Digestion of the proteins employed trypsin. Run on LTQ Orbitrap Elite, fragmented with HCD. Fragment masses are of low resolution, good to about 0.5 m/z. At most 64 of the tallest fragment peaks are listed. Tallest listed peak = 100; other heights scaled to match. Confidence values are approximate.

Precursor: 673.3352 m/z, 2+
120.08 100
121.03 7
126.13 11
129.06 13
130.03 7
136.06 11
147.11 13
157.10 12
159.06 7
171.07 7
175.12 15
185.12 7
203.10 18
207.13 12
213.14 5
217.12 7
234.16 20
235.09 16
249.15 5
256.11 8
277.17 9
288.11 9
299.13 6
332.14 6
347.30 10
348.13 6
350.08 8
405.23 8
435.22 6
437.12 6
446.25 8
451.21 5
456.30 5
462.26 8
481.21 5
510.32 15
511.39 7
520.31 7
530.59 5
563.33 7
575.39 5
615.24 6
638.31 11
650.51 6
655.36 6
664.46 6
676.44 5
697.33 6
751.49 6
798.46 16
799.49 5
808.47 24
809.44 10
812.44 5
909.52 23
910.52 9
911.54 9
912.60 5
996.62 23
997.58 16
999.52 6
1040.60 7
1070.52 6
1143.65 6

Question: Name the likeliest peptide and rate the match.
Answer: {"SDFSTGLQYISK": "99%"}

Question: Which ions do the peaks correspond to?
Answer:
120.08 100 F immonium
121.03 7 ?
126.13 11 ?
129.06 13 y1-H2O
130.03 7 ?
136.06 11 Y immonium
147.11 13 y1
157.10 12 ?
159.06 7 ?
171.07 7 ?
175.12 15 a2
185.12 7 b2-H2O
203.10 18 b2
207.13 12 ?
213.14 5 ?
217.12 7 y2-NH3
234.16 20 y2
235.09 16 ?
249.15 5 ?
256.11 8 ?
277.17 9 ?
288.11 9 ?
299.13 6 ?
332.14 6 b3-H2O
347.30 10 y3
348.13 6 ?
350.08 8 b3
405.23 8 ?
435.22 6 ?
437.12 6 b4
446.25 8 ?
451.21 5 ?
456.30 5 ?
462.26 8 ?
481.21 5 ?
510.32 15 y4
511.39 7 y4 13C
520.31 7 b5-H2O
530.59 5 ?
563.33 7 ?
575.39 5 ?
615.24 6 ?
638.31 11 y5
650.51 6 ?
655.36 6 ?
664.46 6 precursor-H2O 2+
676.44 5 ?
697.33 6 ?
751.49 6 y6
798.46 16 ?
799.49 5 ?
808.47 24 y7
809.44 10 y7 13C
812.44 5 ?
909.52 23 y8
910.52 9 y8 13C
911.54 9 ?
912.60 5 ?
996.62 23 y9
997.58 16 y9 13C
999.52 6 b9
1040.60 7 ?
1070.52 6 ?
1143.65 6 y10

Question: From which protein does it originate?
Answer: Putative sensor with HAMP domain (Ccel_1137, B8HZZ4, Ruminiclostridium cellulolyticum), residues 153 to 164.

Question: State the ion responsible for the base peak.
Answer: At m/z 120.08 the ion is F immonium, which denotes the immonium ion of phenylalanine.